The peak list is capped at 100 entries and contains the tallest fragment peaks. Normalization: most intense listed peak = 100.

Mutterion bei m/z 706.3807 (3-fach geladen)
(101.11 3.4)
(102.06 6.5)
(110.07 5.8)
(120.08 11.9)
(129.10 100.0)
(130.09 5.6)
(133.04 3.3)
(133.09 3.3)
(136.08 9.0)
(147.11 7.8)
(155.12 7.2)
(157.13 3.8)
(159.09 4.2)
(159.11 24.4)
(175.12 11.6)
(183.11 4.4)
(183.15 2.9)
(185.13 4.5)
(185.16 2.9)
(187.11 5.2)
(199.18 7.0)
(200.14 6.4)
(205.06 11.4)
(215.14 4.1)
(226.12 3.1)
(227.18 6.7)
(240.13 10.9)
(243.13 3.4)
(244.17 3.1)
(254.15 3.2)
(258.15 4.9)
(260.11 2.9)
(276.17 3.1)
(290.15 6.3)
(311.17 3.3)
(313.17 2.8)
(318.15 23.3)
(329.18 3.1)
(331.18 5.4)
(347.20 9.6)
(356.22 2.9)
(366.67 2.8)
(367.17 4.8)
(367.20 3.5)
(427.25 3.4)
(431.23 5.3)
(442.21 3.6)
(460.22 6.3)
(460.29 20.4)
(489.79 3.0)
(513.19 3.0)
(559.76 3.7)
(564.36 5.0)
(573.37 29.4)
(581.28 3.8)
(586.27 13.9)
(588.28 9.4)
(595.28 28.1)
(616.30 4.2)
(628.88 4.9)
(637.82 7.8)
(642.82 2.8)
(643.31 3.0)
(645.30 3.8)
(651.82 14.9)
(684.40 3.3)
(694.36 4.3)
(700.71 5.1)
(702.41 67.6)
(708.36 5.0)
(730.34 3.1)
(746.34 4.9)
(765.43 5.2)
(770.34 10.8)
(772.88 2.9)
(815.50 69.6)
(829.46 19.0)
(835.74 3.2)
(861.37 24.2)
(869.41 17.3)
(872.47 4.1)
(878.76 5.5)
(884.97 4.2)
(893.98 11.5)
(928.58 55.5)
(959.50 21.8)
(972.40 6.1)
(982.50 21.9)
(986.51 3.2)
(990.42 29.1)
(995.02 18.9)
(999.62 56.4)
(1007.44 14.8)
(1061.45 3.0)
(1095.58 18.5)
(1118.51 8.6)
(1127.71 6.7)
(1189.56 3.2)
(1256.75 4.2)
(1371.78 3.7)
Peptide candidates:
- KAMEGAGTDEKALIEILATR: 0.99
Modified residues: none | Calculated mass: 2116.1198 Da | Mass error: +0.2 ppm | Matched intensity: 64% | Cleavages seen: 18 of 19 | Taxon: Homo sapiens | Order taken from the database: G5-A6
Interpreted peaks: {"a1+": 101.11, "imm(E)": 102.06, "int(AL-CO)": 157.13, "y1+": 175.12, "b2-NH3+": 183.11, "int(AL)": 185.13, "int(LI-CO)": 199.18, "b2+": 200.14, "int(IE-CO)": 215.14, "int(LI)": 227.18, "int(EK-H2O)": 240.13, "int(IE)": 243.13, "int(EK)": 258.15, "y2+": 276.17, "int(EKA-H2O)": 311.17, "b3-H2O+": 313.17, "int(EKA)": 329.18, "b3+": 331.18, "y3+": 347.20, "int(LIE)": 356.22, "int(ALIE)": 427.25, "b4-H2O+": 442.21, "b4+": 460.22, "y4+": 460.29, "b11++": 559.76, "y10++": 564.36, "y5+": 573.37, "b12-H2O++": 586.27, "b6+": 588.28, "b12++": 595.28, "y11++": 628.88, "b13-H2O++": 642.82, "b13-NH3++": 643.31, "b7+": 645.30, "b13++": 651.82, "y6-H2O+": 684.40, "parent-NH3+++": 700.71, "y6+": 702.41, "b14++": 708.36, "b8+": 746.34, "y14++": 765.43, "b15++": 772.88, "y7+": 815.50, "y16++": 829.46, "b9+": 861.37, "y17-H2O++": 884.97, "y17++": 893.98, "y8+": 928.58, "y18++": 959.50, "b10-H2O+": 972.40, "y19-NH3++": 986.51, "b10+": 990.42, "y19++": 995.02, "y9+": 999.62, "b11+": 1118.51, "y10+": 1127.71, "b12+": 1189.56, "y11+": 1256.75, "y12+": 1371.78}

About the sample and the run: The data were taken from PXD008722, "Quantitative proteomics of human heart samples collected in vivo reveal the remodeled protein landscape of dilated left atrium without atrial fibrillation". Taxonomy: Homo sapiens. Protease used: trypsin. Mass spectrometer Q Exactive, fragmentation HCD.